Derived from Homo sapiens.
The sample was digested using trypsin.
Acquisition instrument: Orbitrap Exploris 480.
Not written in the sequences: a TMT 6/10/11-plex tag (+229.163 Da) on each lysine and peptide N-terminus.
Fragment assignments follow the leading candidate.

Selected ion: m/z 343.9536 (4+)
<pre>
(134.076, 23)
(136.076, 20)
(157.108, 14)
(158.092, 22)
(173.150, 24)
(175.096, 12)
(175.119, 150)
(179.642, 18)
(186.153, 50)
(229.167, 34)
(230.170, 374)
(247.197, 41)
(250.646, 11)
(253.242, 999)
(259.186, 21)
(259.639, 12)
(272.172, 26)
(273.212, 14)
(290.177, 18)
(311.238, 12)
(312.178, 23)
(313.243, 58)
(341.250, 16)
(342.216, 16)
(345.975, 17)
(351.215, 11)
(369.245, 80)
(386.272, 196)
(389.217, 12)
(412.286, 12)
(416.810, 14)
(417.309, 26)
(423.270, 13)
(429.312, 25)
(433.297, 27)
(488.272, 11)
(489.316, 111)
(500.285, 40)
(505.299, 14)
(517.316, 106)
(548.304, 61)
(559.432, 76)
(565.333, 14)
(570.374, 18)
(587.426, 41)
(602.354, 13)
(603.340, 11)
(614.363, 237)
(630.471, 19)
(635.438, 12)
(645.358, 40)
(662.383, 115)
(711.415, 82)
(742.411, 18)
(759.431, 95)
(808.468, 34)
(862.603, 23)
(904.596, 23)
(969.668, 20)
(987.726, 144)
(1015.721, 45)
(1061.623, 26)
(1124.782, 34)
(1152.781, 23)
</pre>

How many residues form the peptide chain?
9 residues in total.

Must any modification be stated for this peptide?
No reportable modification.

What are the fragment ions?
175.119: y1 | 312.178: y2 | 565.333: y4 | 662.383: y5 | 759.431: y6 | 386.272: b1 | 517.316: b2 | 614.363: b3 | 711.415: b4 | 808.468: b5 | 1061.623: b7 | 157.108: y1-H2O | 158.092: y1-NH3 | 548.304: y4-NH3 | 645.358: y5-NH3 | 742.411: y6-NH3 | 500.285: b2-NH3 | 250.646: b2-NH3^2 | 489.316: a2 | 351.215: internal PPR | 389.217: internal PPPP | 488.272: internal PPRH | 230.170: intact tag

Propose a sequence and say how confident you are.
RMPPPPRHR
Match confidence: confident